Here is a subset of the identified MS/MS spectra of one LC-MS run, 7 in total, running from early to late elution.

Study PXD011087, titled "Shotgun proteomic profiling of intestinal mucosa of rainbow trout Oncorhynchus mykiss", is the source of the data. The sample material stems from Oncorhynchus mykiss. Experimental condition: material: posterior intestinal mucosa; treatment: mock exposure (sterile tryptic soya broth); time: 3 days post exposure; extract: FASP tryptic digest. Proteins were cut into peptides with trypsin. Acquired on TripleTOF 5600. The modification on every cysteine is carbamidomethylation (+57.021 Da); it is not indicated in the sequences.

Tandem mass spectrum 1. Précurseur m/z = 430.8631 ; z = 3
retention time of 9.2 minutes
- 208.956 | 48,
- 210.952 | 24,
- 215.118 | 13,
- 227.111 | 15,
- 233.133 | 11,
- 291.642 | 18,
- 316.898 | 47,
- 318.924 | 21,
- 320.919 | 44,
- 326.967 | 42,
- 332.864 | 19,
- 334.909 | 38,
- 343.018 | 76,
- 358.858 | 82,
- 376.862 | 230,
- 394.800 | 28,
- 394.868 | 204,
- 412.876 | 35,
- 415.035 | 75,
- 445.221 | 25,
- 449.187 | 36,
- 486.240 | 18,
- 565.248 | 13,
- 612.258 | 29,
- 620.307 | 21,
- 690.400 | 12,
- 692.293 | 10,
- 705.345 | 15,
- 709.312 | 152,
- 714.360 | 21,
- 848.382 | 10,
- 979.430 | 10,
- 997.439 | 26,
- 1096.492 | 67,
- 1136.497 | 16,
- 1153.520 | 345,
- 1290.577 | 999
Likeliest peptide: HGGSSRPYGCGR (confidence 0.90)
Matched intensity: 59% | Stretches of unproven order: G3-R6, G9-R12
What each peak is: 215.118 = y2-NH3, 291.642 = b6^2+, 449.187 = y4, 565.248 = b6-NH3, 612.258 = y5, 692.293 = y6-NH3, 709.312 = y6, 848.382 = y7-NH3, 1096.492 = y10, 1136.497 = y11-NH3, 1153.520 = y11, 1290.577 = p

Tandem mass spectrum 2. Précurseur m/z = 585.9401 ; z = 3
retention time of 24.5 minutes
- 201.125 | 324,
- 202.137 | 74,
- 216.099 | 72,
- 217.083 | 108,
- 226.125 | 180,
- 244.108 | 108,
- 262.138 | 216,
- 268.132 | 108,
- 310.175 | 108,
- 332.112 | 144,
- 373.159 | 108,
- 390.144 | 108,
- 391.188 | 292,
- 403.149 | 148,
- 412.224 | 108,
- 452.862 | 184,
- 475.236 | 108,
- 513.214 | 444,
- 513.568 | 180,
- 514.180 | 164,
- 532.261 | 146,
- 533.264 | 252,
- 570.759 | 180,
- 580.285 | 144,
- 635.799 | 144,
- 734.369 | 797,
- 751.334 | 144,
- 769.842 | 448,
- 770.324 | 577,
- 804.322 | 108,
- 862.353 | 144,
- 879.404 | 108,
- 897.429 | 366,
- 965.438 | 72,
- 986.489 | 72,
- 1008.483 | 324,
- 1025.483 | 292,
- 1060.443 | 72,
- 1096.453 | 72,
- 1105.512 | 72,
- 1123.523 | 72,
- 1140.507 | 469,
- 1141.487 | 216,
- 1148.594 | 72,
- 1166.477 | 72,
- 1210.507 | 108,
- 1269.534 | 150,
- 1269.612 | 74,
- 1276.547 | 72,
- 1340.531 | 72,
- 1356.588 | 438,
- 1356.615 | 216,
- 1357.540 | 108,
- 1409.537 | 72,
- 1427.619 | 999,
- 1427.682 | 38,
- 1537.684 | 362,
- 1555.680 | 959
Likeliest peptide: SLQASEDQYSQKEDK (confidence 0.99)
Matched intensity: 48% | Stretches of unproven order: S1-L2, S5-E6, S10-E13, D14-K15
What each peak is: 201.125 = b2, 262.138 = y2, 570.759 = y9^2+, 734.369 = y6, 769.842 = y13-NH3^2+, 879.404 = y7-H2O, 897.429 = y7, 1025.483 = y8, 1140.507 = y9, 1356.588 = y11, 1427.619 = y12, 1537.684 = y13-H2O, 1555.680 = y13

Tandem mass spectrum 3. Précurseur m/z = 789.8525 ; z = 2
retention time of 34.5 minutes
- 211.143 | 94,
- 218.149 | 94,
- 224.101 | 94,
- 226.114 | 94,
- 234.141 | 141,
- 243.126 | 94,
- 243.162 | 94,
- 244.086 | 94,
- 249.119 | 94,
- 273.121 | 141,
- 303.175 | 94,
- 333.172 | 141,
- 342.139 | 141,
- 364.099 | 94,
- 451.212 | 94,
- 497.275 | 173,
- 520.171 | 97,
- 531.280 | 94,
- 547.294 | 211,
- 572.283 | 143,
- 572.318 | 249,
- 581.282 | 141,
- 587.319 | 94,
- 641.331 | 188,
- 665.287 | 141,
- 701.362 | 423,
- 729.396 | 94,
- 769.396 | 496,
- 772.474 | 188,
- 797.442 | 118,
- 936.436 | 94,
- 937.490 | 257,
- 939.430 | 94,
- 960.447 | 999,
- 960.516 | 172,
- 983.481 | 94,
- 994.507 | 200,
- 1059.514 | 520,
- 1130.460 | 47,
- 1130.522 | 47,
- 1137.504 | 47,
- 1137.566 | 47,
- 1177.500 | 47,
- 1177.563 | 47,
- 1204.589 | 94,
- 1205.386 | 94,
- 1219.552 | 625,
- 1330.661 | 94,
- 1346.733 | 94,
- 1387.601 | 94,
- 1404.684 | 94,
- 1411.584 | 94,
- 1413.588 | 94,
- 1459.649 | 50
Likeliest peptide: SSGQCVCVEGVSGPR (confidence 0.90)
Matched intensity: 38% | Stretches of unproven order: S1-Q4, C7-V8, G10-R15
What each peak is: 342.139 = b4-H2O, 497.275 = y5-H2O, 572.318 = y6, 701.362 = y7, 960.447 = y9, 1059.514 = y10, 1219.552 = y11, 1387.601 = y13-NH3

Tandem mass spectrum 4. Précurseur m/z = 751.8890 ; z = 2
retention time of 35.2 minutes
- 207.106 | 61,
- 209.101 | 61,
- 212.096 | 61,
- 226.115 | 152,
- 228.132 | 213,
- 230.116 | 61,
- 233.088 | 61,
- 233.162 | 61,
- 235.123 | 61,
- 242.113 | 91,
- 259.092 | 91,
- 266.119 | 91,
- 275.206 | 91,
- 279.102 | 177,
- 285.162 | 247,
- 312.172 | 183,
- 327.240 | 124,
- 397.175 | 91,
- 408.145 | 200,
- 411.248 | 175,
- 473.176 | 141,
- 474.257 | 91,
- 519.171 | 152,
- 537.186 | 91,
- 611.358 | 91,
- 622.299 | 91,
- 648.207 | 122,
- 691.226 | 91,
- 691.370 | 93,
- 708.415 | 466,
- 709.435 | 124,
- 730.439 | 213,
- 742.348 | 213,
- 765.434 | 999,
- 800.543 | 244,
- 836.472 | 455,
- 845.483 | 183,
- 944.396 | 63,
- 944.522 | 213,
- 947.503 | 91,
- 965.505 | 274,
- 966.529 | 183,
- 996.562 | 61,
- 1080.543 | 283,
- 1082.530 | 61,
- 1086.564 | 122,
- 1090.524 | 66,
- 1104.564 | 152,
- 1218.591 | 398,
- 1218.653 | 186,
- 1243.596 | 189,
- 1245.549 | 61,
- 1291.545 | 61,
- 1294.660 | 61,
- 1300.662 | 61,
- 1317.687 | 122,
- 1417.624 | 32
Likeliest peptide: NAVNCVDGGIIDKK (confidence 0.99)
Matched intensity: 17% | Stretches of unproven order: N1-A2, G8-D12
What each peak is: 275.206 = y2, 730.439 = y7, 845.483 = y8, 944.522 = y9, 1086.564 = y10-H2O, 1104.564 = y10, 1218.591 = y11, 1300.662 = y12-NH3, 1317.687 = y12

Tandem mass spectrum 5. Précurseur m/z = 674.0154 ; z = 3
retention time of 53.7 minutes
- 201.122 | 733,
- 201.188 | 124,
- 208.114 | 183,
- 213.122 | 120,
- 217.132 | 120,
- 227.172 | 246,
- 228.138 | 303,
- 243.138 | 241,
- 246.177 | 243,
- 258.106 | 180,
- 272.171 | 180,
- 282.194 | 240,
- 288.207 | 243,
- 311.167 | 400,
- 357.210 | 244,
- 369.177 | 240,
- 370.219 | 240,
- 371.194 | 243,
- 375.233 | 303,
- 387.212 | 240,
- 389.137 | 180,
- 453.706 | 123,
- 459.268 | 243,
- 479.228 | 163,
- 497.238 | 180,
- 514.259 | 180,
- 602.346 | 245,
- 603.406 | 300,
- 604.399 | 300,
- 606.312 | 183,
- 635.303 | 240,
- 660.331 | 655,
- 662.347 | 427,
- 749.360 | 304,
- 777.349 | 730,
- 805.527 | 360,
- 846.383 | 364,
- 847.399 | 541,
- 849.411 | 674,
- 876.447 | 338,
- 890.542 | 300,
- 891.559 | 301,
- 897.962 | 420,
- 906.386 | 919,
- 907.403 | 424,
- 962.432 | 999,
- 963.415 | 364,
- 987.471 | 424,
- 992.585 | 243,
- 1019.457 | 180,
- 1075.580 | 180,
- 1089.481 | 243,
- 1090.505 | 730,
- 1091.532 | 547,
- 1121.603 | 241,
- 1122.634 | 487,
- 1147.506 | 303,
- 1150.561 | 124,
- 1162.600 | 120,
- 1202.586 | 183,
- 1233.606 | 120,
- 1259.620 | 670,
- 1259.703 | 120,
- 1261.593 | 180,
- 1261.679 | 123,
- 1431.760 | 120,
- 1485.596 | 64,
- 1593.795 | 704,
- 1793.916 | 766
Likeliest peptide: AGVTVYAVGIKDADENELR (confidence 0.90)
Matched intensity: 15% | Stretches of unproven order: A1-V3, T4-A7, I10-D12, A13-D14, E15-E17, L18-R19
What each peak is: 228.138 = b3, 288.207 = y2, 311.167 = b4-H2O, 514.259 = y4-NH3, 660.331 = y5, 662.347 = b7, 846.383 = y7, 1202.586 = y10, 1259.620 = y11

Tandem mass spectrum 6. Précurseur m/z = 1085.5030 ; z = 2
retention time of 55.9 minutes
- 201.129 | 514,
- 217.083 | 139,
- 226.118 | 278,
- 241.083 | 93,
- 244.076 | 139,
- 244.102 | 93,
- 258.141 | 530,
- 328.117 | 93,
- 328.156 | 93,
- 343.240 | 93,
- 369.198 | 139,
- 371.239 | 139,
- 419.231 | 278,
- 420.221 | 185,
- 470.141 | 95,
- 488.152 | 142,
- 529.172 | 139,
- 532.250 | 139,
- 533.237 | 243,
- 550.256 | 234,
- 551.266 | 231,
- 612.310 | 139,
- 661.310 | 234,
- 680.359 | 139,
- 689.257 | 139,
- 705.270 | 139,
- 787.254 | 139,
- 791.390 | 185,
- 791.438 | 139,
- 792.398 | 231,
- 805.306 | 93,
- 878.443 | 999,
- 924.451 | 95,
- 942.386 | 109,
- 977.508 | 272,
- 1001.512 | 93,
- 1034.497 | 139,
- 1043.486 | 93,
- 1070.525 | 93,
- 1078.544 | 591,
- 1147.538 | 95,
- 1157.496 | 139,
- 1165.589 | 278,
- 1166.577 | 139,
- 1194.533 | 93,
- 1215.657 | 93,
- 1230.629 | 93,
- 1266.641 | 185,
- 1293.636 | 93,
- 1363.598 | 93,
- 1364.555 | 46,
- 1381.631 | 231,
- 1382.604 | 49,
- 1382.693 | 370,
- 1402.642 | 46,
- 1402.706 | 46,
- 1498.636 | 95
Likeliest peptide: SLGLEECDTSTVSLQMGTNK (confidence 0.90)
Matched intensity: 39% | Stretches of unproven order: S1-G3, L4-D8, S13-Q15, G17-K20
What each peak is: 258.141 = b3, 419.231 = y4, 532.250 = y5-H2O, 533.237 = y5-NH3, 550.256 = y5, 661.310 = y6-NH3, 878.443 = y8, 977.508 = y9, 1078.544 = y10, 1165.589 = y11, 1266.641 = y12

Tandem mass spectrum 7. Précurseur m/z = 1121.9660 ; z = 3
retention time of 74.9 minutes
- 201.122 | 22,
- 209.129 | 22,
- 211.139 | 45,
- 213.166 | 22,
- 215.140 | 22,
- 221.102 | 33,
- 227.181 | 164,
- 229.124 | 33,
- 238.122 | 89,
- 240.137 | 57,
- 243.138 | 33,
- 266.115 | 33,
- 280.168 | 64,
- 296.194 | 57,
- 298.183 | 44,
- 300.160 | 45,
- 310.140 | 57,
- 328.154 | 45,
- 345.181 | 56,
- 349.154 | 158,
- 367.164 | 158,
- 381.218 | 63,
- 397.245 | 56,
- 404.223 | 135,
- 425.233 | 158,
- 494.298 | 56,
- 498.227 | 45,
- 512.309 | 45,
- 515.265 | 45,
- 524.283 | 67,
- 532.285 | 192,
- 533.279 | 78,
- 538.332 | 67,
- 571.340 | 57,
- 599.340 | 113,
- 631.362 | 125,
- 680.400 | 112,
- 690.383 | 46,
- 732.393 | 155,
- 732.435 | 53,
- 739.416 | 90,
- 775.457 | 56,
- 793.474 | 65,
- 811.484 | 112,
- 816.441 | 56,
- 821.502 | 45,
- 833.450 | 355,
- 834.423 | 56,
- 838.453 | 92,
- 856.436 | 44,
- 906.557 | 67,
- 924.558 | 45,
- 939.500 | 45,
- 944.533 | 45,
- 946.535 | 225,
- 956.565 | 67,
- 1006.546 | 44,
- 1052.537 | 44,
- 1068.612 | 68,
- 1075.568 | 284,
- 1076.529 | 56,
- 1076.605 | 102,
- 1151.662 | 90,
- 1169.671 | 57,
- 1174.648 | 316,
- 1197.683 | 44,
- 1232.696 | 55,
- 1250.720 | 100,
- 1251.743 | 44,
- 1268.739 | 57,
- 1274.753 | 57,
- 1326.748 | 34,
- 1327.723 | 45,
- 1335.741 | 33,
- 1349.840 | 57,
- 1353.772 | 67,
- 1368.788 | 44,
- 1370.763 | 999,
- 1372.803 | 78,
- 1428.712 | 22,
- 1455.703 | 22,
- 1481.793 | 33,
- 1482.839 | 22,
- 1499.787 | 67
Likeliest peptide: LIVSPLSTLSGTVVIEGPTEPVVEITTVQTQR (confidence 0.90)
Matched intensity: 53% | Stretches of unproven order: L1-S7, L9-G11, V14-T19, P21-V22, T30-R32
What each peak is: 201.122 = int. LS, 215.140 = int. TL, 296.194 = int. PVV, 397.245 = int. IVSP, 404.223 = y3, 512.309 = int. PLSTL, 515.265 = y4-NH3, 532.285 = y4, 599.340 = int. PLSTLS, 631.362 = y5, 732.393 = y6, 793.474 = b8-H2O, 811.484 = b8, 833.450 = y7, 906.557 = b9-H2O, 946.535 = y8, 1068.612 = b11, 1075.568 = y9, 1151.662 = b12-H2O, 1169.671 = b12, 1174.648 = y10, 1250.720 = b13-H2O, 1268.739 = b13, 1327.723 = y25^2+, 1370.763 = y12, 1481.793 = y13-H2O, 1499.787 = y13